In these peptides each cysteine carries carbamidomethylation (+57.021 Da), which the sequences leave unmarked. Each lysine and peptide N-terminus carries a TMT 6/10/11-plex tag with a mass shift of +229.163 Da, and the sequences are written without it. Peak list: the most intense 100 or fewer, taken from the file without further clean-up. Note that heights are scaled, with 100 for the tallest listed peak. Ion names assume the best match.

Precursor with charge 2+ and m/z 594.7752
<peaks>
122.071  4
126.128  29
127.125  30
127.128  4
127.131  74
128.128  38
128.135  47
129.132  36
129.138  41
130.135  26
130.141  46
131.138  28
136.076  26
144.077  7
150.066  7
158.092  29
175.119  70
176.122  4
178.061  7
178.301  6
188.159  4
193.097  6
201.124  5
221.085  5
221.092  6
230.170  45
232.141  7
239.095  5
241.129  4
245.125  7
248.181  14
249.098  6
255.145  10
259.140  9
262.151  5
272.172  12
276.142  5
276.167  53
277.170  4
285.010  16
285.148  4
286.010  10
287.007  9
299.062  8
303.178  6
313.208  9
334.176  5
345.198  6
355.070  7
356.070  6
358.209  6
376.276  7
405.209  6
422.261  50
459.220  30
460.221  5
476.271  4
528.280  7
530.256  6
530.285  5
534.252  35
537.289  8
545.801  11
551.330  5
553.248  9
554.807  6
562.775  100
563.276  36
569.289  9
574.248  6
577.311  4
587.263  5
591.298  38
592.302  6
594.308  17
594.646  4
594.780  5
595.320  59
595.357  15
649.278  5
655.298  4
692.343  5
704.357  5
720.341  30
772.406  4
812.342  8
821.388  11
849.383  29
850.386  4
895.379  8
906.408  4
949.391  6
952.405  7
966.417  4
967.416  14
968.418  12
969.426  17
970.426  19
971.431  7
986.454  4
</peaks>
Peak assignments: 175.12 = y1 +R | 276.17 = y2 +T | 405.21 = y3 +E | 534.25 = y4 +E | 649.28 = y5 +D | 812.34 = y6 +Y | 655.30 = b3 +M[Oxidation]YD | 158.09 = y1-NH3 | 259.14 = y2-NH3 | 476.27 = b2-CH4SO | 591.30 = b3-CH4SO | 720.34 = b4-CH4SO | 849.38 = b5-CH4SO | 895.38 = b5-H2O | 562.78 = parent-CH4SO++ | 136.08 = imm Y | 230.17 = cleaved tag | 126.13 = reporter ion | 127.13 = reporter ion | 127.13 = reporter ion | 127.13 = reporter ion | 128.13 = reporter ion | 128.14 = reporter ion | 129.13 = reporter ion | 129.14 = reporter ion | 130.14 = reporter ion | 130.14 = reporter ion | 131.14 = reporter ion | 176.12 = y1 isotope | 277.17 = y2 isotope | 563.28 = parent-CH4SO++ isotope | 592.30 = b3-CH4SO isotope | 850.39 = b5-CH4SO isotope
Call: M[Oxidation]YDEETR [near certain, 99%]
PTMs: oxidation on M1
Calculated mass: 1187.5331 Da
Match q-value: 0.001

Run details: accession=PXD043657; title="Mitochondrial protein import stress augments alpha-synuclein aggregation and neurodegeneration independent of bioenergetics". Taxon: Mus musculus. The sample: material: spinal cord, Triton X-100 insoluble fraction; extract: 0.5% Triton X-100 insoluble fraction. Proteolysis was carried out with trypsin. Instrument = Orbitrap Fusion Lumos.